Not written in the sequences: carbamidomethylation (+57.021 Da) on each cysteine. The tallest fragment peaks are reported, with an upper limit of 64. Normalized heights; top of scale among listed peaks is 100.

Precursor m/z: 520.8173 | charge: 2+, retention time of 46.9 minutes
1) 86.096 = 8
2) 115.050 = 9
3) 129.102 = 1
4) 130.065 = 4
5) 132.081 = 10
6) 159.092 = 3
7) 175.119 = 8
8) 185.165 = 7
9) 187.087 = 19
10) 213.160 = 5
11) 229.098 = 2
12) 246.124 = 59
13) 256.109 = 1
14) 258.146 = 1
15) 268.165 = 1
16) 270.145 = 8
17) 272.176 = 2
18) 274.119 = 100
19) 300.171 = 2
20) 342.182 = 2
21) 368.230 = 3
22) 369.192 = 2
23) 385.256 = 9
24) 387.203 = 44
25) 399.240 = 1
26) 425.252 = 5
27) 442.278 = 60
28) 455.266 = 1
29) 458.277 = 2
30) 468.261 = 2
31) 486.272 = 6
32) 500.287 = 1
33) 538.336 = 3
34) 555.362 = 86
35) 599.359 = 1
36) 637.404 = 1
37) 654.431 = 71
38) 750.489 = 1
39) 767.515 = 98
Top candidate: SWLVLGPLR
Confidence in the match: 99%
Other candidates: none found
Molecular formula: C50H81N13O11 | Monoisotopic mass: 1039.6179 Da | Precursor error: +2.1 ppm | Explained intensity: 91% | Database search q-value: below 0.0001 | Order not fixed by the main ion series: S1-W2, P7-L8
Fragment assignments: 86.096 is immonium L/I | 159.092 is immonium W | 175.119 is y1 | 185.165 is internal LV-CO | 213.160 is internal LV | 246.124 is a2 | 256.109 is b2-H2O | 268.165 is internal LGP | 272.176 is internal WL-CO | 274.119 is b2 | 300.171 is internal WL | 368.230 is y3-NH3 | 369.192 is b3-H2O | 385.256 is y3 | 387.203 is b3 | 399.240 is internal WLV | 425.252 is y4-NH3 | 442.278 is y4 | 458.277 is a4 | 468.261 is b4-H2O | 486.272 is b4 | 538.336 is y5-NH3 | 555.362 is y5 | 599.359 is b5 | 637.404 is y6-NH3 | 654.431 is y6 | 750.489 is y7-NH3 | 767.515 is y7

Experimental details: The analysed material came from Prevotella intermedia ATCC 25611 = DSM 20706. Experimental condition: strain: ATCC 25611. Digested with trypsin. Acquisition instrument: Orbitrap Fusion Lumos.